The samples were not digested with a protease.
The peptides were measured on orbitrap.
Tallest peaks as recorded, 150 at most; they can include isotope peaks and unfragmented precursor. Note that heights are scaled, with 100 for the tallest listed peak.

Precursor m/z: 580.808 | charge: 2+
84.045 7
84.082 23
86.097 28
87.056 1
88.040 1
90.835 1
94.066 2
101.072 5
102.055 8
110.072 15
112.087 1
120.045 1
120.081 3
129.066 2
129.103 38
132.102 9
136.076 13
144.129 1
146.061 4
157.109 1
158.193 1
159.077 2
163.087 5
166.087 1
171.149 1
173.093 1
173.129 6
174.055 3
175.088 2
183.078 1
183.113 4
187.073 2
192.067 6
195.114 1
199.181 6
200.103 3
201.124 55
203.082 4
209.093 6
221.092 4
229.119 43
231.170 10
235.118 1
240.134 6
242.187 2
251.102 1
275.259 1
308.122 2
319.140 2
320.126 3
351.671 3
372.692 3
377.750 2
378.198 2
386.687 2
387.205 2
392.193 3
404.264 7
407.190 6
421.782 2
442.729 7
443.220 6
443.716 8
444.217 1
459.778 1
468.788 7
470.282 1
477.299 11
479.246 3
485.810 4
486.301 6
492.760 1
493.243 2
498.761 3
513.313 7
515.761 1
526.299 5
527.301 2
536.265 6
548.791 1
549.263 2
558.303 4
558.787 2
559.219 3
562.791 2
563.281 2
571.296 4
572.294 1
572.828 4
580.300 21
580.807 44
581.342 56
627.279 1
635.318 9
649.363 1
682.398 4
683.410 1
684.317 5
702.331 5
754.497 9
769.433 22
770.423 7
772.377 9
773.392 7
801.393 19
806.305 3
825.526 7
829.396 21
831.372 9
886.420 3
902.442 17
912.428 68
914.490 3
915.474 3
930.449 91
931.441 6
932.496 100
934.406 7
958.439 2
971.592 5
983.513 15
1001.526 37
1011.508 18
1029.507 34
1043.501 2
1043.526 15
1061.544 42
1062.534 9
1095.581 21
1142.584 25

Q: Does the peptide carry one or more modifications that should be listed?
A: Negative.

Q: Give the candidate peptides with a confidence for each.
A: VEYSRHGTVI (prob. 99%)

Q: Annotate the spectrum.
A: 84.045 is imm. E-H2O, 86.097 is imm. L/I, 102.055 is imm. E, 110.072 is imm. H, 112.087 is imm. R-NH3, 132.102 is y1, 136.076 is imm. Y, 159.077 is int. GT, 201.124 is a2, 229.119 is b2, 231.170 is y2, 251.102 is int. YS, 386.687 is b6 2+, 526.299 is y5, 527.301 is y5 isotope, 580.807 is parent 2+, 635.318 is b5, 682.398 is y6, 769.433 is y7, 772.377 is b6, 829.396 is b7, 912.428 is b8-H2O, 914.490 is y8-H2O, 915.474 is y8-NH3, 930.449 is b8, 932.496 is y8, 1011.508 is b9-H2O, 1029.507 is b9, 1043.526 is y9-H2O, 1061.544 is y9

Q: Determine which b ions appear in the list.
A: b2, b5, b6, b7, b8 and b9.